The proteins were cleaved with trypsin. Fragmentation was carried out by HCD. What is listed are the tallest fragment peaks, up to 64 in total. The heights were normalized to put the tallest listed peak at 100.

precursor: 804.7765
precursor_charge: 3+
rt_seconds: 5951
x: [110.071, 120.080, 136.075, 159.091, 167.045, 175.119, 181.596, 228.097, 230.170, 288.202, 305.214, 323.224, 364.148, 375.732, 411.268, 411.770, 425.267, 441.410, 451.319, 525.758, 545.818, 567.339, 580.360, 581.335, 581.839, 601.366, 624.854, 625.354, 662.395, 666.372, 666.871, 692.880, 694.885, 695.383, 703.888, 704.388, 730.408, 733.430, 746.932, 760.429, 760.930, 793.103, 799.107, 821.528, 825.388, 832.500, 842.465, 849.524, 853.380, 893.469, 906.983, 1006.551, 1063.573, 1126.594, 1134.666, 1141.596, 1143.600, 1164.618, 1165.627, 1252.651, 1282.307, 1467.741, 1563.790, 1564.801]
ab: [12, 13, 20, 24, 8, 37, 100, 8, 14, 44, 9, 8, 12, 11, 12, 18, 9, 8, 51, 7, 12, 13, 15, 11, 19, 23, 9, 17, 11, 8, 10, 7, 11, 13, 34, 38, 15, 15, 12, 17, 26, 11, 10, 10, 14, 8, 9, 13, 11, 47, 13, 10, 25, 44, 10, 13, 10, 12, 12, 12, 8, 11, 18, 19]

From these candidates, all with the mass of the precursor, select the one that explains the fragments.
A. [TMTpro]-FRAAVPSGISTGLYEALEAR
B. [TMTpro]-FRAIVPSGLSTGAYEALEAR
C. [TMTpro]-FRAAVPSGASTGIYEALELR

C: [TMTpro]-FRAAVPSGASTGIYEALELR.

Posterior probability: 99%
Matched peaks: 175.119: y1, 288.202: y2, 601.366: y5, 730.408: y6, 893.469: y7, 1006.551: y8, 1063.573: y9, 1164.618: y10, 1563.790: y15, 375.732: b4++, 849.524: b5, 425.267: b5++, 545.818: b8++, 581.335: b9++, 624.854: b10++, 703.888: b12++, 760.429: b13++, 662.395: b3-NH3, 733.430: b4-NH3, 832.500: b5-NH3, 666.372: b11-H2O++, 694.885: b12-H2O++, 821.528: a5, 799.107: precursor-NH3+++, 364.148: YEA internal, 120.080: immonium F, 136.075: immonium Y, 305.214: whole tag, 666.871: b11-H2O++ isotope, 695.383: b12-H2O++ isotope, 704.388: b12++ isotope, 760.930: b13++ isotope, 1165.627: y10 isotope, 1564.801: y15 isotope